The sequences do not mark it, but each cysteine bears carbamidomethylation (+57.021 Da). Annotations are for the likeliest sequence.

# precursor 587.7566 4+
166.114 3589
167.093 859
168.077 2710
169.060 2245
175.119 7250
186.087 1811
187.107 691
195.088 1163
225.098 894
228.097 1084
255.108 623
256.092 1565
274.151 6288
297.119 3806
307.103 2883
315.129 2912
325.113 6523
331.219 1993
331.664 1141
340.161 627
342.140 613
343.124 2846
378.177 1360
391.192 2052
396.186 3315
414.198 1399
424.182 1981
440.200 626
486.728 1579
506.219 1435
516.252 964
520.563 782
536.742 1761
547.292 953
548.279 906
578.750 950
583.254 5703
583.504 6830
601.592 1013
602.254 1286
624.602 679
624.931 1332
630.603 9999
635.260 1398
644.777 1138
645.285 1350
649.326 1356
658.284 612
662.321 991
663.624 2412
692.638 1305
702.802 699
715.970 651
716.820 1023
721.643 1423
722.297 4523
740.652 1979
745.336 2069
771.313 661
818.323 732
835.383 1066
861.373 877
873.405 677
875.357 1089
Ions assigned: y2++ = 166.11 | internal GH-CO = 167.09 | b2-H2O = 168.08 | b2-NH3 = 169.06 | y1 = 175.12 | b2 = 186.09 | internal SV = 187.11 | internal GH = 195.09 | internal HS = 225.10 | b3-H2O = 255.11 | b3-NH3 = 256.09 | y4++ = 274.15 | y2 = 331.22 | y5++ = 331.66 | b4-H2O = 342.14 | b4-NH3 = 343.12 | y6++ = 396.19 | y13+++ = 520.56 | y9++ = 536.74 | y4 = 547.29 | parent-H2O++++ = 583.25 | parent-NH3++++ = 583.50 | y15+++ = 601.59 | y16+++ = 630.60 | y11++ = 644.78 | y11++ M+1 = 645.29 | b13-H2O++ = 658.28 | y5 = 662.32 | y17+++ = 663.62 | y18+++ = 692.64 | y19+++ = 721.64 | y20+++ = 740.65 | y7-NH3 = 861.37
First choice: QGSSVSQDRDSEGHSEDSERR, 99%
PTMs: none
Elemental formula: C88H142N34O42
Precursor mass error: -2.0 ppm
Matched intensity: 61%
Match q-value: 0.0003
Protein's organism: Homo sapiens
Residues whose order the peaks leave open: Q7-D8, R9-D10, S11-E12, G13-S15, S18-E19

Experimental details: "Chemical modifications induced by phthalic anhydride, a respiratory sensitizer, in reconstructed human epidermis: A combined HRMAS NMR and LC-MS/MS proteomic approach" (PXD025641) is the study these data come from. The material is from Homo sapiens. Sample conditions: material: reconstructed human epidermis; treatment: phthalic anhydride (13C). Digestion was done with trypsin. The mass spectrometer used for acquisition was Q Exactive HF.